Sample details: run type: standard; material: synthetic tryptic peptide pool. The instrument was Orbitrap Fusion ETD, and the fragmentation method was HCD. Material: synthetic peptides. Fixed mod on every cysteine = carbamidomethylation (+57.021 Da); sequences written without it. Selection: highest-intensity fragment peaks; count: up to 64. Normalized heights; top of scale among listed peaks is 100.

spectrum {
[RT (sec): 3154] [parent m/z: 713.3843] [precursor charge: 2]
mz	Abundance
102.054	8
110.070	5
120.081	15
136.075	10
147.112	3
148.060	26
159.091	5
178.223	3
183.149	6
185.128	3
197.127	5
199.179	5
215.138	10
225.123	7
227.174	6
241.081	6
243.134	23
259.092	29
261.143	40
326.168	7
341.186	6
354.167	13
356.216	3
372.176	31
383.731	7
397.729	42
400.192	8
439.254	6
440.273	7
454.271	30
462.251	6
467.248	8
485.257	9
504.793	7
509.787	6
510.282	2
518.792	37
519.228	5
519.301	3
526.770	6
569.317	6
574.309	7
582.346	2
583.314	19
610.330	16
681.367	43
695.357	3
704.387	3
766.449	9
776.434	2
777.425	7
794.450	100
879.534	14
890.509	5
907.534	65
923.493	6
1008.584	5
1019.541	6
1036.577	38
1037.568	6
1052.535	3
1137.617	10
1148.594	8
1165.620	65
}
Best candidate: QRDPLALIEELE, 99%
Formula: C62H104N16O22; Calculated mass: 1424.7511 Da; Mass error: +2.1 ppm; Share of listed intensity explained: 83%; Backbone bonds with an ion: 8 of 11; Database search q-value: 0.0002; Precursor neutral mass: 1424.754 Da; Stretches of unproven order: Q1-D3, P4-L5
Ions assigned: immonium E (102.054), y1 (148.060), internal-LA (185.128), internal-LI-CO (199.179), internal-LI (227.174), internal-EE-H2O (241.081), y2-H2O (243.134), internal-EE (259.092), y2 (261.143), internal-DPL (326.168), b6(2+) (341.186), internal-LIE (356.216), y3-H2O (372.176), b7(2+) (397.729), b3 (400.192), b8(2+) (454.271), internal-LIEE (485.257), b9-H2O(2+) (509.787), b9-NH3(2+) (510.282), b9(2+) (518.792), y4 (519.228), b9(2+) 13C (519.301), b10-H2O(2+) (574.309), b10(2+) (583.314), b5 (610.330), b6 (681.367), a7 (766.449), b7-H2O (776.434), b7-NH3 (777.425), b7 (794.450), a8 (879.534), b8-NH3 (890.509), b8 (907.534), a9 (1008.584), b9-NH3 (1019.541), b9 (1036.577), b9 13C (1037.568), a10 (1137.617), b10-NH3 (1148.594), b10 (1165.620)